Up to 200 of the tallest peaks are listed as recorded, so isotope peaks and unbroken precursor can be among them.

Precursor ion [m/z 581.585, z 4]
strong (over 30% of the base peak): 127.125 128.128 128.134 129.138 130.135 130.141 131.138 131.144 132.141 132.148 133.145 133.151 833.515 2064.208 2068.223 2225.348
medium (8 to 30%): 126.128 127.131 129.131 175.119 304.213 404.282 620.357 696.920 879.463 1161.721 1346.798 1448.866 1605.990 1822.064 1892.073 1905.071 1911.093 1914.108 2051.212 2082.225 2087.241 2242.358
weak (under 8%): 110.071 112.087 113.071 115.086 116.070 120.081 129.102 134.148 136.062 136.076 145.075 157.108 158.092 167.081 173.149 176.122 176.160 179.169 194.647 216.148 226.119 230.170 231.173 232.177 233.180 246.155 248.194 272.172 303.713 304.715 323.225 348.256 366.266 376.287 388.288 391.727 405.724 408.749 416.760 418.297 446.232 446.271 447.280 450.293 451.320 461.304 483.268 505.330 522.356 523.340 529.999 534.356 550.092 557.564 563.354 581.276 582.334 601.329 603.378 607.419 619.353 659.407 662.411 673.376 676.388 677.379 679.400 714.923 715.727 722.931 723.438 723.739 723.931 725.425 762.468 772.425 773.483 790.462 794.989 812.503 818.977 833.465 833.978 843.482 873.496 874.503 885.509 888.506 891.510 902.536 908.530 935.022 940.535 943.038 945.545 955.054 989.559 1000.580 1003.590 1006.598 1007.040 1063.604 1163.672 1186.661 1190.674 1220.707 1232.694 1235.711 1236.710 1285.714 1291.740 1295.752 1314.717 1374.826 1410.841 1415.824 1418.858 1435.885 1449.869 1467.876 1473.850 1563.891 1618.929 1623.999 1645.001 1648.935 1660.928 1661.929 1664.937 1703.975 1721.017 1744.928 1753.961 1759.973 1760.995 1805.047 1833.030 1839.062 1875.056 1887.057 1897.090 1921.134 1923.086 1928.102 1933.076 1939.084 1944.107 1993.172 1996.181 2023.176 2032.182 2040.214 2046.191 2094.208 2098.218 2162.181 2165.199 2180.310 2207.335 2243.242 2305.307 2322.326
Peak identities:
m/z 112.087: immonium R-NH3
m/z 126.128: tag reporter
m/z 127.125: tag reporter
m/z 127.131: tag reporter
m/z 128.128: tag reporter
m/z 128.134: tag reporter
m/z 129.131: tag reporter
m/z 129.138: tag reporter
m/z 130.135: tag reporter
m/z 130.141: tag reporter
m/z 131.138: tag reporter
m/z 131.144: tag reporter
m/z 132.141: tag reporter
m/z 132.148: tag reporter
m/z 133.145: tag reporter
m/z 133.151: tag reporter
m/z 134.148: tag reporter
m/z 157.108: y1-H2O
m/z 158.092: y1-NH3
m/z 175.119: y1
m/z 176.122: y1 iso1
m/z 304.213: y2²⁺
m/z 304.715: y2²⁺ iso1
m/z 376.287: a1
m/z 404.282: b1
m/z 408.749: y4-NH3²⁺
m/z 505.330: b2
m/z 607.419: y2
m/z 620.357: b3
m/z 659.407: internal-PEK[TMTpro]
m/z 662.411: b7²⁺
m/z 677.379: b4
m/z 696.920: b8-H3PO4²⁺
m/z 762.468: a5
m/z 790.462: b5
m/z 833.515: y4
m/z 843.482: y9-H2O²⁺
m/z 873.496: b6-H2O
m/z 891.510: b6
m/z 902.536: y5-H3PO4
m/z 1435.885: y7-H3PO4
m/z 1605.990: y9-H3PO4
m/z 1618.929: b10-H3PO4
m/z 1703.975: y9
m/z 1721.017: y10-H3PO4
m/z 1822.064: y11-H3PO4
m/z 2051.212: b11-H3PO4
Candidate: [TMTpro]-VTDGITK[TMTpro]S[Phospho]PEK[TMTpro]R (very strong, 99%)
PTMs: a TMTpro tag on the N-terminus, a TMTpro tag on K7, phosphorylation on S8 and a TMTpro tag on K11; Molecular formula: C80[13C]21H175N20[15N]6O32P; Protein: Microtubule-associated protein 2 (Map2, P15146); Protein positions: 1534-1545; Order taken from the database: P9-E10

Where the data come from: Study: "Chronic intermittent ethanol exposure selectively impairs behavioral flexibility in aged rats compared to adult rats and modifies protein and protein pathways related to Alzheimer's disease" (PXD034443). The analysed material came from Rattus norvegicus. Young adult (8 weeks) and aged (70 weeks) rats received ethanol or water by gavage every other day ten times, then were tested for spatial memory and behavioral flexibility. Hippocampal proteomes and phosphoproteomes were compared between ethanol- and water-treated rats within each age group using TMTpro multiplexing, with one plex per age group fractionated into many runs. Sample details: material: hippocampus; time: aged (70 weeks old at start); extract: phosphopeptide enrichment; tmt mix: ethanol gavage and water gavage rats; fraction: 4. The proteins had been digested by trypsin. MS used: Q Exactive HF.